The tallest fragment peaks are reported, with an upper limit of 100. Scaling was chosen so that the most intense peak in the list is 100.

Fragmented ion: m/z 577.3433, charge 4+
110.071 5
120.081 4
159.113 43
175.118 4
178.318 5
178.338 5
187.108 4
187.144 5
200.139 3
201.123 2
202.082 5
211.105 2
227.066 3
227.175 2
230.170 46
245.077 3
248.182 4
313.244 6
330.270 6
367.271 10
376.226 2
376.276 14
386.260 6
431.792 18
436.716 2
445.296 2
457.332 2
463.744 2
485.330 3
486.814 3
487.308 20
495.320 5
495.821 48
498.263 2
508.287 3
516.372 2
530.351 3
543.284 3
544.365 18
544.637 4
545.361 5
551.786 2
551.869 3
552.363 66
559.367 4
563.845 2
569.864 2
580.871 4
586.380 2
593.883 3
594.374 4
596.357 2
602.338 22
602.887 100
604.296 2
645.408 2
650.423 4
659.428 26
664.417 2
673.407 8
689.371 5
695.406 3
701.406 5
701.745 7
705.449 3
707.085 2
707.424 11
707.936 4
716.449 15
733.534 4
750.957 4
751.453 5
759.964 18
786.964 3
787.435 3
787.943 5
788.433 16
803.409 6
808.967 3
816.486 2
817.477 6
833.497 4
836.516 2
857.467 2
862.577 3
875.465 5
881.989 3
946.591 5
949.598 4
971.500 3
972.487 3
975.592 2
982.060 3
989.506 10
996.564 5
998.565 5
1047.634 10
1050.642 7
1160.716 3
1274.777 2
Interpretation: SVK[TMT6plex]EDSNLTLQEK[TMT6plex]K[TMT6plex], 99%
Formula: C92[13C]12H179N22[15N]3O32; Error: -0.9 ppm; Bonds covered: 12 of 13; Neutral mass: 2305.344 Da
Fragment ions: [(159.11, "a2"), (187.11, "b2"), (202.08, "int(SN)"), (227.07, "int(ED-H2O)"), (230.17, "cleaved tag"), (245.08, "int(ED)"), (367.27, "y2^2"), (376.28, "y1"), (431.79, "y3^2"), (457.33, "int(VK[TMT6plex])"), (486.81, "y4-H2O^2"), (487.31, "y4-NH3^2"), (495.82, "y4^2"), (516.37, "a3"), (543.28, "b8-NH3^2"), (544.37, "b3"), (552.36, "y5^2"), (586.38, "int(VK[TMT6plex]E)"), (593.88, "y6-H2O^2"), (594.37, "y6-NH3^2"), (602.34, "int(K[TMT6plex]ED)"), (602.89, "y6^2"), (650.42, "y7-H2O^2"), (659.43, "y7^2"), (673.41, "b4"), (689.37, "int(K[TMT6plex]EDS)"), (701.41, "int(VK[TMT6plex]ED)"), (707.42, "y12^3"), (707.94, "y8-NH3^2"), (716.45, "y8^2"), (733.53, "y2"), (750.96, "y9-H2O^2"), (751.45, "y9-NH3^2"), (759.96, "y9^2"), (788.43, "b5"), (808.97, "y10-NH3^2"), (817.48, "y10^2"), (862.58, "y3"), (875.47, "b6"), (971.50, "b7-H2O"), (972.49, "b7-NH3"), (989.51, "b7")]

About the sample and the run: The sample is from Homo sapiens. Proteins extracted in 8 M urea, reduced, alkylated, trypsin digested 14 h, TMT sixplex labelled, pooled, desalted, HPLC fractionated; nano-LC-MS/MS on Orbitrap Fusion Lumos in data-dependent acquisition. Sample details: material: cultured cells. Enzyme used for proteolysis: trypsin. Peptides were fragmented with HCD and the spectra were recorded on Orbitrap Fusion Lumos.